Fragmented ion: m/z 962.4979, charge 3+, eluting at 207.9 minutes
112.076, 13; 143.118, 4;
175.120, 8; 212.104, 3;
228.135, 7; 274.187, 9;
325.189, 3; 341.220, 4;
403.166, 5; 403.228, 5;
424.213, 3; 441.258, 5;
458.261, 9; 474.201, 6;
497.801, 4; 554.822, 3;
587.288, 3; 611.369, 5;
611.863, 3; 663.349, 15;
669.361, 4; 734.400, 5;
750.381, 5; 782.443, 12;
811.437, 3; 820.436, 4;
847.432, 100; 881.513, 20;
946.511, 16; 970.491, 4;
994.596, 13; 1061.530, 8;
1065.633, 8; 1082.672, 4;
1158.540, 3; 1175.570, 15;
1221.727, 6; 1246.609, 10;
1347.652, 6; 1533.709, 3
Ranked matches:
  (ac)-LSKDPNIVIAKMDATANDVPSPYEVR	confident, 99%
Chemical formula: C126H205N33O42S; Cleavages seen: 14 of 25; From protein: Protein disulfide-isomerase A3 (PDIA3, P30101); Protein's organism: Homo sapiens; Precursor neutral mass: 2884.472 Da; Stretches of unproven order: L1-K11, P22-Y23
Assignments: 175.120 is y1, 274.187 is y2, 403.228 is y3, 663.349 is y5, 750.381 is y6, 847.432 is y7, 424.213 is y7^2+, 946.511 is y8, 1061.530 is y9, 1175.570 is y10, 1246.609 is y11, 1347.652 is y12, 1533.709 is y14, 1221.727 is b11, 611.369 is b11^2+, 734.400 is b13^2+, 820.436 is b15^2+, 970.491 is b18^2+, 1158.540 is y10-NH3, 811.437 is b15-H2O^2+, 212.104 is PN internal, 228.135 is NI internal, 325.189 is PNI internal

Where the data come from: The sample under study is from Homo sapiens. Sample conditions: material: colorectal tissue, microdissected cells (FFPE); clinical group: adenoma. The sample was digested using trypsin. Fragment ions were generated by HCD.